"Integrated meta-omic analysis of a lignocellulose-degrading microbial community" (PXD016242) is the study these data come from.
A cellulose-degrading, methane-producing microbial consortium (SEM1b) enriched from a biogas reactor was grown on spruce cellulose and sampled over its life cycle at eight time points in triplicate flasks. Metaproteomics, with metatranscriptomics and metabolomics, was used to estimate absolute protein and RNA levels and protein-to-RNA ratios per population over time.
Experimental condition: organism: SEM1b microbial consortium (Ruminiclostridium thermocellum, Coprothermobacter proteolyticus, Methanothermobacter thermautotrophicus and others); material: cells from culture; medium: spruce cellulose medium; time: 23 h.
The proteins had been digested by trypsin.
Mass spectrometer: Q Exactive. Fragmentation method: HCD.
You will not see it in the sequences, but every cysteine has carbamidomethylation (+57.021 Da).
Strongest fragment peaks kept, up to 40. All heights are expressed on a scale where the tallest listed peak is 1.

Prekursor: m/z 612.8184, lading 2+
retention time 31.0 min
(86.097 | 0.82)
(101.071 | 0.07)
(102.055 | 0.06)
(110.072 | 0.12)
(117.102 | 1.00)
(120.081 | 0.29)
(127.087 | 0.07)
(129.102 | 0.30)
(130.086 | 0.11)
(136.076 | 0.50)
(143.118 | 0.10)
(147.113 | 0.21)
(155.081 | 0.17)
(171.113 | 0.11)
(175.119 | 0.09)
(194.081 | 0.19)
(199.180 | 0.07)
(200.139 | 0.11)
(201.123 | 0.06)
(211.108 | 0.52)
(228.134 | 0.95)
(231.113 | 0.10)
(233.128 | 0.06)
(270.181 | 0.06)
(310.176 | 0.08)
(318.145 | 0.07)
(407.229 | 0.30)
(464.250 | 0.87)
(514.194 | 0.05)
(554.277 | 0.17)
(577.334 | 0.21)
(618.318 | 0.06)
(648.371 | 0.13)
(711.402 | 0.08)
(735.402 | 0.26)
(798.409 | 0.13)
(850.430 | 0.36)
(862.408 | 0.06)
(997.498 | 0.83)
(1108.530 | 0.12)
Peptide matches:
  VQFN[+0.9840]SAIGPYK | 0.99
Modifications: deamidation on N4
Formula: C57H85N13O17
Monoisotopic mass: 1223.6186 Da
Error: +2.9 ppm
Backbone bonds with an ion: 9 of 10
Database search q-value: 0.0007
Organism: Acetivibrio thermocellus
Observed mass: 1223.622 Da
Order not fixed by the main ion series: V1-Q2
Annotated peaks:
- 147.11: y1
- 310.18: y2
- 407.23: y3
- 464.25: y4
- 577.33: y5
- 648.37: y6
- 735.40: y7
- 850.43: y8
- 997.50: y9
- 228.13: b2
- 129.10: y1-H2O
- 130.09: y1-NH3
- 1108.53: y10-NH3
- 554.28: y10-H2O++
- 211.11: b2-NH3
- 200.14: a2
- 127.09: int. GP-CO
- 143.12: int. IG-CO
- 155.08: int. GP
- 171.11: int. IG
- 318.15: int. GPY
- 86.10: imm L/I
- 101.07: imm Q
- 120.08: imm F
- 136.08: imm Y